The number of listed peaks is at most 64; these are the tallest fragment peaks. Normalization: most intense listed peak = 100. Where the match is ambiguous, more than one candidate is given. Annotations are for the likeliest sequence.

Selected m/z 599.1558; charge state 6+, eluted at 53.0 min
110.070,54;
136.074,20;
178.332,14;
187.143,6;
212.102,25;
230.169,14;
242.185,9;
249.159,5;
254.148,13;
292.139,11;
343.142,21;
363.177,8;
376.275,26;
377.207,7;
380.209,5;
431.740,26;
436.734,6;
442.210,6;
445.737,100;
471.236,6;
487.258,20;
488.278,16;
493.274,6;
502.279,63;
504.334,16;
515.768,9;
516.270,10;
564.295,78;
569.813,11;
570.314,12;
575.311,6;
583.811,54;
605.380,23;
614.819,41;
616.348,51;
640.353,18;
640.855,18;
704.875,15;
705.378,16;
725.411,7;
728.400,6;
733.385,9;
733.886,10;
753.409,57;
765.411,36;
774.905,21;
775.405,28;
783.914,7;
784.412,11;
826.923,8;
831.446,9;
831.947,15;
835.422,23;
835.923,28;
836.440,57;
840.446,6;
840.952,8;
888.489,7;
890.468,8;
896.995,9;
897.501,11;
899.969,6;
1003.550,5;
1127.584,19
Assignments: 376.275 y1 +K[TMT6plex], 504.334 y2 +Q, 605.380 y3 +T, 765.411 y4 +C[Carbamidomethyl], 487.258 y6^2 +HA, 515.768 y7^2 +G, 1127.584 y8 +P, 564.295 y8^2, 614.819 y9^2 +T, 835.422 y13^2, 254.148 b3-18, 292.139 internal PGH, 343.142 internal PNM, 363.177 internal PGHA, 442.210 internal PNMV, 110.070 immonium H, 136.074 immonium Y, 230.169 whole tag, 516.270 y7^2 M+1, 835.923 y13^2 M+1
Peptide: ALSDHHIYLEGTLLK[TMT6plex]PNMVTPGHAC[Carbamidomethyl]TQK[TMT6plex]
Estimated confidence: very likely
Could also be: none
Formula: C153[13C]8H259N41[15N]2O45S2; Explained intensity: 37%; Bonds covered: 9 of 27; Residues the ladder does not order: A1-K15, P16-V19, H23-A24

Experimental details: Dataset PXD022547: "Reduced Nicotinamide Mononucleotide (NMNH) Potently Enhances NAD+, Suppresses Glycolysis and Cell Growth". Sample origin: Homo sapiens. Recorded for this sample: material: cultured cells. Protein digestion was performed with trypsin. Fragmentation was carried out by HCD, with Orbitrap Fusion Lumos as the instrument.